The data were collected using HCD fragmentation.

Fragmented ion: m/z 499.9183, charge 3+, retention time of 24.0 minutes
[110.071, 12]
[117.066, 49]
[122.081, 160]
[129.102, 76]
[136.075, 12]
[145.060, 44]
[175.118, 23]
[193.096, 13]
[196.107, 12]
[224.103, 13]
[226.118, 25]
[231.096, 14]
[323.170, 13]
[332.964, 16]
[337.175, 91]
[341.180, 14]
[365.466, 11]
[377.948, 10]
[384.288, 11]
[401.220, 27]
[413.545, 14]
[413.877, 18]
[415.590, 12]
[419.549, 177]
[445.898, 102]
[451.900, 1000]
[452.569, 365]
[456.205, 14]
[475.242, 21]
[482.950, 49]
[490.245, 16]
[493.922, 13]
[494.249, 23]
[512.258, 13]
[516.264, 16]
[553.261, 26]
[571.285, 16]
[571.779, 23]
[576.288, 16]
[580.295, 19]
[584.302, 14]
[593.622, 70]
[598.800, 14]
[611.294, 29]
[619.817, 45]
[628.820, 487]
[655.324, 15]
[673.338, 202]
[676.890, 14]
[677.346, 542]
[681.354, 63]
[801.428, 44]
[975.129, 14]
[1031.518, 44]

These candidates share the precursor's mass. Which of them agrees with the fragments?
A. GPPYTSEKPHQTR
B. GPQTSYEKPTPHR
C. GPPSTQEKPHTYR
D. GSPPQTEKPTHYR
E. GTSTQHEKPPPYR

Answer: D
Count the b and y ions that match: 1 for A, 1 for B, 7 for C, 14 for D and 1 for E.

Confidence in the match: confident, 99%
Labelled peaks: 110.071 [imm(H)], 117.066 [a2], 136.075 [imm(Y)], 145.060 [b2], 175.118 [y1], 224.103 [b3-H2O], 226.118 [int. PQ], 231.096 [int. TE], 323.170 [int. PPQ], 337.175 [y5++], 401.220 [y6++], 419.549 [y10+++], 451.900 [y11+++], 456.205 [int. PQTE], 475.242 [y3], 512.258 [b10++], 516.264 [y8++], 553.261 [int. PPQTE], 571.285 [y9-H2O++], 571.779 [b11-H2O++], 576.288 [y4], 580.295 [y9++], 584.302 [int. PQTEK], 619.817 [y10-H2O++], 628.820 [y10++], 655.324 [y5-H2O], 673.338 [y5], 677.346 [y11++], 681.354 [int. PPQTEK], 801.428 [y6], 1031.518 [y8]